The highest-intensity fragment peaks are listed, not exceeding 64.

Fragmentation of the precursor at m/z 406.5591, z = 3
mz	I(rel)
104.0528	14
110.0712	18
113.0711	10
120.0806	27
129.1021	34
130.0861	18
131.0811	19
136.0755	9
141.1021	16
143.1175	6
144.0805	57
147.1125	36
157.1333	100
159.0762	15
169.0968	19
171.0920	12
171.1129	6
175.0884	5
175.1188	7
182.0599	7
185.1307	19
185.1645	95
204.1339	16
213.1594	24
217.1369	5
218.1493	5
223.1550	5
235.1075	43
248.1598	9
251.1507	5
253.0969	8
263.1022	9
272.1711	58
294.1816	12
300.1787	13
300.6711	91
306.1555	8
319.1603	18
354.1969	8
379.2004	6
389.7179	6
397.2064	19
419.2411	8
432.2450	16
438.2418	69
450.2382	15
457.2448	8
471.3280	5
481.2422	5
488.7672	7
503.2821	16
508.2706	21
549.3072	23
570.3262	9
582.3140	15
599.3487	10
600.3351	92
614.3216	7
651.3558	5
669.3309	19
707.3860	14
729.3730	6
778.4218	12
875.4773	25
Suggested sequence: ALGTPAHIYFK [near certain]
Modified residues: none
Share of listed intensity explained: 36%
Bonds covered: 9 of 10
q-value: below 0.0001
Measured neutral mass: 1216.655 Da
Assignments: 147.11 (y1); 294.18 (y2); 457.24 (y3); 570.33 (y4); 707.39 (y5); 354.20 (y5++); 778.42 (y6); 389.72 (y6++); 875.48 (y7); 438.24 (y7++); 488.77 (y8++); 185.13 (b2); 129.10 (y1-H2O); 130.09 (y1-NH3); 508.27 (y9-H2O++); 157.13 (a2); 306.16 (int PAH); 419.24 (int PAHI); 729.37 (int PAHIYF); 110.07 (immonium H); 120.08 (immonium F); 136.08 (immonium Y)

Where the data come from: The proteins were cleaved with trypsin. The instrument was Orbitrap Exploris 480, and the fragmentation method was HCD.